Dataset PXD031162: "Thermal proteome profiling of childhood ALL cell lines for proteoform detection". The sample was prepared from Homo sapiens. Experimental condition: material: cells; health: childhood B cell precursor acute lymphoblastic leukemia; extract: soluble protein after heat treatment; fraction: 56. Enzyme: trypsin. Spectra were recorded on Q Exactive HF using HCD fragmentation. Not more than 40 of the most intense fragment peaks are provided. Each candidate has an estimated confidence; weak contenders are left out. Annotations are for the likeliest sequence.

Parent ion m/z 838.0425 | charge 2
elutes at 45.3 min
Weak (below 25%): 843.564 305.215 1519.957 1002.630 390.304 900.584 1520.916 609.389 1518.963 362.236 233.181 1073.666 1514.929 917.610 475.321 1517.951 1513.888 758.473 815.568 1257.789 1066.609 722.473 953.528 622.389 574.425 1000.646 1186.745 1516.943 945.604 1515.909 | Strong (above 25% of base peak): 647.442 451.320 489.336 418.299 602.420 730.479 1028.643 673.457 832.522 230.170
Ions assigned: 451.320 y1 +K[TMTpro], 647.442 y3 +PV, 832.522 y5 +GQ, 945.604 y6 +I, 1002.630 y7 +G, 1073.666 y8 +A, 1186.745 y9 +L, 1257.789 y10 +A, 418.299 b1 +[TMTpro]-L, 489.336 b2 +A, 602.420 b3 +L, 673.457 b4 +A, 730.479 b5 +G, 843.564 b6 +I, 900.584 b7 +G, 1028.643 b8 +Q, 758.473 y4-NH3, 390.304 a1, 574.425 a3, 815.568 a6, 1000.646 a8, 305.215 intact tag
Sequence: [TMTpro]-LALAGIGQPVK[TMTpro]
Assignment confidence: very strong, 99%
Other candidates: none
Monoisotopic mass: 1674.0689 Da
Mass error: +0.9 ppm
Share of listed intensity explained: 76%
Cleavages seen: 9 of 10
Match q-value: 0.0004
From protein: Targeting protein for Xklp2 (TPX2, Q9ULW0)
Location: 238-248
Organism: Homo sapiens
Precursor neutral mass: 1674.070 Da
Order not fixed by the main ion series: P9-V10